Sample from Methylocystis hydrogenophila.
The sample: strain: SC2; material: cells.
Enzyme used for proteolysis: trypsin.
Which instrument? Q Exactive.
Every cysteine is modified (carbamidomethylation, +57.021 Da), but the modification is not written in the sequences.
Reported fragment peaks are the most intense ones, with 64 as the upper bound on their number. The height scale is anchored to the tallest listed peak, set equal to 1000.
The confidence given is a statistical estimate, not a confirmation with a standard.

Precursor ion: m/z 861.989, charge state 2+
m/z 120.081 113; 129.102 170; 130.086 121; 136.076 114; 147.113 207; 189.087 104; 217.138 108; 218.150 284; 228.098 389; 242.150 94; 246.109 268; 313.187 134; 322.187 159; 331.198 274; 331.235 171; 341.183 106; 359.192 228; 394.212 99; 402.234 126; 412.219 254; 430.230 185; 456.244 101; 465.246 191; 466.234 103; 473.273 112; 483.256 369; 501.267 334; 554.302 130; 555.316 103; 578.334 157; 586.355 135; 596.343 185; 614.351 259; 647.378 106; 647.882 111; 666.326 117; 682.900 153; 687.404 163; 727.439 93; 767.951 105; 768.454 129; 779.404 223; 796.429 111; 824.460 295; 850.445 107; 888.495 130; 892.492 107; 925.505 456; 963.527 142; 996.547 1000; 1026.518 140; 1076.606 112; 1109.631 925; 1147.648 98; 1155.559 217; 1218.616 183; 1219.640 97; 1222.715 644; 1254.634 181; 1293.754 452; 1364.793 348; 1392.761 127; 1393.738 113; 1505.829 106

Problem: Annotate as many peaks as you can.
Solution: 147.113 [y1], 218.150 [y2], 331.235 [y3], 687.404 [y6], 824.460 [y7], 925.505 [y8], 996.547 [y9], 1109.631 [y10], 555.316 [y10++], 1222.715 [y11], 1293.754 [y12], 647.378 [y12++], 1364.793 [y13], 682.900 [y13++], 767.951 [y15++], 189.087 [b2], 246.109 [b3], 359.192 [b4], 430.230 [b5], 501.267 [b6], 614.351 [b7], 727.439 [b8], 1505.829 [b15], 129.102 [y1-H2O], 130.086 [y1-NH3], 228.098 [b3-H2O], 341.183 [b4-H2O], 412.219 [b5-H2O], 483.256 [b6-H2O], 596.343 [b7-H2O], 331.198 [a4], 402.234 [a5], 473.273 [a6], 586.355 [a7], 242.150 [int GLA], 313.187 [int GLAA], 647.882 [y12++ isotope], 768.454 [y15++ isotope]

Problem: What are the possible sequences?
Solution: STGLAALIATHNLELAK
ID confidence: 99%
Competing matches: none in contention

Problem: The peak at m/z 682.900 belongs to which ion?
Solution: At m/z 682.900: y13++, corresponding to the last 13 residues (AALIATHNLELAK), charge 2+.